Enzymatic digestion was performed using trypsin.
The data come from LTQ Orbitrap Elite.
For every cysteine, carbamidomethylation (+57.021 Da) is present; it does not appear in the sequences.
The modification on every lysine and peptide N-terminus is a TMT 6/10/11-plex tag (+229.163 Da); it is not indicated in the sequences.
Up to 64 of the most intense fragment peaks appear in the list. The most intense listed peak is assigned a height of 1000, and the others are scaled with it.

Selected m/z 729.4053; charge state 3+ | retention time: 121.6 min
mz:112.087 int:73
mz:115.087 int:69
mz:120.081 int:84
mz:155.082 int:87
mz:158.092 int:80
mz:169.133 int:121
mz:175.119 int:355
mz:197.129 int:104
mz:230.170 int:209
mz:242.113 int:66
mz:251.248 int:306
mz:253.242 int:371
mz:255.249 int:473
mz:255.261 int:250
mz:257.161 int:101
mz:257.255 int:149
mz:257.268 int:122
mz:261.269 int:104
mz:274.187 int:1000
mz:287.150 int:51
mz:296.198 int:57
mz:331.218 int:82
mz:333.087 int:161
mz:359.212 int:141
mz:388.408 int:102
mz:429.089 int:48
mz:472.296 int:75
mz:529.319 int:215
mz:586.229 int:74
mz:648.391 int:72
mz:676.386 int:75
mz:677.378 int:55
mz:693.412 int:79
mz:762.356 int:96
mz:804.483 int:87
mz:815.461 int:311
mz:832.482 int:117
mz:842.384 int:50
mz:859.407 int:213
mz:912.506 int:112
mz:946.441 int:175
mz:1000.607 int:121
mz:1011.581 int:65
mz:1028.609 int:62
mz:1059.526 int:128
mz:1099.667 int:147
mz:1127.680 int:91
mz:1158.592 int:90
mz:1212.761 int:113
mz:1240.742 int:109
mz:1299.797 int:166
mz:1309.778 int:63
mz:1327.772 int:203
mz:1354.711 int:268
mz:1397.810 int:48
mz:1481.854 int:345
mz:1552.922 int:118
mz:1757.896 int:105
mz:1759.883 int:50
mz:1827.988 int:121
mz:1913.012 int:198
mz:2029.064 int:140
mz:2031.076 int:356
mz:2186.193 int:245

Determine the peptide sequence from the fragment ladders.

The 3+ precursor at m/z 729.4053 corresponds to a neutral mass of 2185.194 Da.

Here is the y series, read from the C-terminus and starting from water plus a proton (19.018):
y1 175.119: +156.101 = R
y2 274.187: +99.068 = V
y(n) 762.356: +488.169 = an open gap
y(n) 859.407: +97.051 = P
y(n) 946.441: +87.034 = S
y(n) 1059.526: +113.085 = L/I
y(n) 1158.592: +99.066 = V
y(n) 1354.711: +196.119 = tentatively P + V, order unknown
y(n) 1827.988: +473.277 = an open gap
From the final y ion to the whole peptide (MH+): 358.21 = E with the terminal +229.16

For the b series, read from the N-terminus and start from a proton (1.007):
b1 359.212: +358.205 = E with the terminal +229.16
b2 472.296: +113.084 = L/I
b3 529.319: +57.023 = G
b4 676.386: +147.067 = F
b5 832.482: +156.096 = R
b7 1028.609: +196.127 = tentatively P + V, order unknown
b8 1127.680: +99.071 = V
b(n) 1481.854: +354.174 = an open gap
b(n) 1913.012: +431.158 = an open gap
Spacing between the final b ion and MH+ minus water: 255.18 = tentatively R + V, order unknown

The complement of y 762.356 lies 57.00 from b 1481.854: G

Reading, N- to C-terminus: ELGFR{196.127}VLSPG{431.158}VR (unresolved stretches are given as masses). L = Leu or Ile.

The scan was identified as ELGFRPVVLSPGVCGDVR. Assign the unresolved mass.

Gap 196.127 -> PV (196.121)
Gap 431.158 -> VC(+57.02)GD (431.147)
Whole peptide: calculated 2185.188 Da, measured 2185.194.

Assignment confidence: 0.99
Annotated peaks: {"imm(R-17)": 112.087, "imm(F)": 120.081, "PG internal": 155.082, "y1-17": 158.092, "PV-28 internal": 169.133, "y1": 175.119, "PV internal": 197.129, "tag ion": 230.170, "SPG internal": 242.113, "y2-17": 257.161, "y2": 274.187, "PVV internal": 296.198, "a1": 331.218, "CGD internal": 333.087, "b1": 359.212, "b2": 472.296, "b3": 529.319, "PGVCGD internal": 586.229, "a4": 648.391, "b4": 676.386, "y7": 762.356, "b5-17": 815.461, "b5": 832.482, "y8-17": 842.384, "y8": 859.407, "b6-17": 912.506, "y9": 946.441, "a7": 1000.607, "b7-17": 1011.581, "b7": 1028.609, "y10": 1059.526, "b8": 1127.680, "y11": 1158.592, "b10-18": 1309.778, "y13": 1354.711, "b12": 1481.854, "y17": 1827.988, "b16": 1913.012, "prec": 2186.193}